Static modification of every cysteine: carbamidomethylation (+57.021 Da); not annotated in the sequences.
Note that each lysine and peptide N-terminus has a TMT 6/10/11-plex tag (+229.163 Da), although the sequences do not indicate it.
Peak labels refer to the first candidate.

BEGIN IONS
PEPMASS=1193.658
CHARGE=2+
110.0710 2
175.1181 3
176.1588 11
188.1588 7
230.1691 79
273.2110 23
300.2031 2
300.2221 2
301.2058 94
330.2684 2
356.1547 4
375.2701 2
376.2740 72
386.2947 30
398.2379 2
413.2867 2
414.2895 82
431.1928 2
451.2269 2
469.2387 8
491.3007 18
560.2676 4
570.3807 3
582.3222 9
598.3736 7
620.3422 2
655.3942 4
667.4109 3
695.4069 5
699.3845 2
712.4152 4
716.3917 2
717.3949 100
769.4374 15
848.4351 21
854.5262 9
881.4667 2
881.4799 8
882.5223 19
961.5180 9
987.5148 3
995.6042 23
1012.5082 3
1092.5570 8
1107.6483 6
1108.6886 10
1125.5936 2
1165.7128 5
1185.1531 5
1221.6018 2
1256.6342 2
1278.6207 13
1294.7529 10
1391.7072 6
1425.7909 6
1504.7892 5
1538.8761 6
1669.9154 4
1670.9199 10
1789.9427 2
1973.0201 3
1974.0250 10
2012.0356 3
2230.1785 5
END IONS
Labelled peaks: [(376.2740, "y1 +K"), (491.3007, "y2 +D"), (620.3422, "y3 +E"), (717.3949, "y4 +P"), (848.4351, "y5 +M"), (961.5180, "y6 +L"), (1092.5570, "y7 +M"), (1221.6018, "y8 +E"), (1278.6207, "y9 +G"), (1391.7072, "y10 +L"), (1504.7892, "y11 +L"), (1973.0201, "y17"), (301.2058, "b1 +A"), (414.2895, "b2 +L"), (598.3736, "b4 +PS"), (655.3942, "b5 +G"), (712.4152, "b6 +G"), (769.4374, "b7 +G"), (882.5223, "b8 +I"), (995.6042, "b9 +L"), (1108.6886, "b10 +L"), (1165.7128, "b11 +G"), (1294.7529, "b12 +E"), (1425.7909, "b13 +M"), (1538.8761, "b14 +L"), (1669.9154, "b15 +M"), (699.3845, "y4-H2O"), (273.2110, "a1"), (386.2947, "a2"), (570.3807, "a4"), (854.5262, "a8"), (356.1547, "PSGGG internal"), (431.1928, "LGEM internal"), (469.2387, "PSGGGI internal"), (230.1691, "cleaved tag")]
What it could be:
#1 ALPSGGGILLGEMLMPEDK (confident, 99%)
Modifications: only the fixed ones
Elemental formula: C100[13C]8H182N22[15N]2O31S2
Calculated monoisotopic mass: 2385.3053 Da
Intensity explained: 85%
Precursor neutral mass: 2385.301 Da
Order not shown by the fragments: P3-S4

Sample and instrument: The biological material was derived from Nematostella vectensis. Enzymatic digestion was performed using trypsin. Acquisition instrument: Q Exactive.